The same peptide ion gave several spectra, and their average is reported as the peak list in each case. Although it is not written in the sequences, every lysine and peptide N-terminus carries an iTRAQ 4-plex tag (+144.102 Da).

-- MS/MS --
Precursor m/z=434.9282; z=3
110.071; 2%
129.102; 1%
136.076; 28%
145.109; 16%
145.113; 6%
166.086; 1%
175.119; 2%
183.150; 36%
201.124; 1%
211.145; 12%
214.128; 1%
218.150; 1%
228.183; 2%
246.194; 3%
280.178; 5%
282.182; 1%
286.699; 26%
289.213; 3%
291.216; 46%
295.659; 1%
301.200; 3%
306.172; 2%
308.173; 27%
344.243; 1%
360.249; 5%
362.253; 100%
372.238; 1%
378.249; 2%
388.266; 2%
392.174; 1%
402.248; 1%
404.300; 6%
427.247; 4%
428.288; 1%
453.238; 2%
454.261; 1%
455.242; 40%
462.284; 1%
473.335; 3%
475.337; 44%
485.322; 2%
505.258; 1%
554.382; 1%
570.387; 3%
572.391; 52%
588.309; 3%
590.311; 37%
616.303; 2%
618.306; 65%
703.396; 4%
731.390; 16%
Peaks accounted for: 291.216 is y1; 362.253 is y2; 475.337 is y3; 572.391 is y4; 286.699 is y4^2; 308.173 is b1; 455.242 is b2; 618.306 is b3; 731.390 is b4; 344.243 is y2-H2O; 554.382 is y4-H2O; 280.178 is a1; 427.247 is a2; 590.311 is a3; 703.396 is a4; 183.150 is internal IP-CO; 211.145 is internal IP; 282.182 is internal PLA; 136.076 is immonium Y; 145.109 is intact tag
Suggested sequence: YFYIPLAK 99%
Modified residues: only the fixed ones; Elemental formula: C61[13C]6H99N11[15N]2O13; Calculated mass: 1301.7627 Da; Share of listed intensity explained: 89%; Residues the ladder does not order: none

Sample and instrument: Sample from Plasmodium falciparum. The spectra were recorded with HCD fragmentation.